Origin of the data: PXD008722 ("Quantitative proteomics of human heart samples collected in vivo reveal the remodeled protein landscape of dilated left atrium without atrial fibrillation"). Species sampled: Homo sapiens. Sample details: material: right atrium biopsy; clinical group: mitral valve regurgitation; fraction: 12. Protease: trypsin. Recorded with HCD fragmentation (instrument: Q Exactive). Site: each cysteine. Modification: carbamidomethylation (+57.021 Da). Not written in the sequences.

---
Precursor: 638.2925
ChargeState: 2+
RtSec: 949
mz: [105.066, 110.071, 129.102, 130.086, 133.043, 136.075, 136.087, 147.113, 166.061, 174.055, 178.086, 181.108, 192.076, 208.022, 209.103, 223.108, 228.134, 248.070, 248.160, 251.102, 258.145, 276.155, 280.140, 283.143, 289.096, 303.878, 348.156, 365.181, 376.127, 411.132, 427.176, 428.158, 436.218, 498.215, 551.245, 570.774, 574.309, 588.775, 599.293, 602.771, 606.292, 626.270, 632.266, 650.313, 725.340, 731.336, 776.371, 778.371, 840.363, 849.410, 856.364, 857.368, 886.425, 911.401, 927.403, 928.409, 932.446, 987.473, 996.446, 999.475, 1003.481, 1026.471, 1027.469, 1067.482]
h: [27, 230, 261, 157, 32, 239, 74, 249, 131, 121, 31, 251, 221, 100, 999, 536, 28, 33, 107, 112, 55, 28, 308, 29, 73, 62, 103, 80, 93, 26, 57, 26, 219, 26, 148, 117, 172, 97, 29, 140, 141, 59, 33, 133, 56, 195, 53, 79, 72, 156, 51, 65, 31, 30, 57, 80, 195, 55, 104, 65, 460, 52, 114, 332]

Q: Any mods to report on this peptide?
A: Yep: oxidation on M4 and dioxidation on W10.

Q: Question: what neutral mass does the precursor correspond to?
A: Evaluating 2 × (m/z − 1.00728) gives 1274.570 Da.

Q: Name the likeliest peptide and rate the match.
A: AHAM[Oxidation]AQVDAW[Dioxidation]K
P(correct): 90%

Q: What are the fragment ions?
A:
ion	m/z
y1	147.113
y2	365.181
y3	436.218
y4	551.245
y5	650.313
y6	778.371
y7	849.410
y8	996.446
y9	1067.482
y10^2+	602.771
b2	209.103
b3	280.140
b4	427.176
b5	498.215
b6	626.270
b7	725.340
b8	840.363
b9	911.401
y1-H2O	129.102
y1-NH3	130.086
y2-NH3	348.156
y8-CH4SO	932.446
y9-CH4SO	1003.481
y10-CH4SO^2+	570.774
b8-CH4SO	776.371
a2	181.108
p-CH4SO^2+	606.292
int. QV	228.134
H immonium	110.071

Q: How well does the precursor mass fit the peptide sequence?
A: The m/z calculates to 638.2930, so the error is -0.7 ppm.

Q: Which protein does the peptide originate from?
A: Acyl-coenzyme A thioesterase 1 (ACOT1, Q86TX2), residues 390 to 400; number of other genes with the same peptide: 1.

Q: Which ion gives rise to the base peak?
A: The peak at m/z 209.103 is the ion b2, which here means the first 2 residues (AH), charge 1+.

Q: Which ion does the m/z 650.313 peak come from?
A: The peak at m/z 650.313 belongs to y5, i.e. the last 5 residues (VDAWK), charge 1+.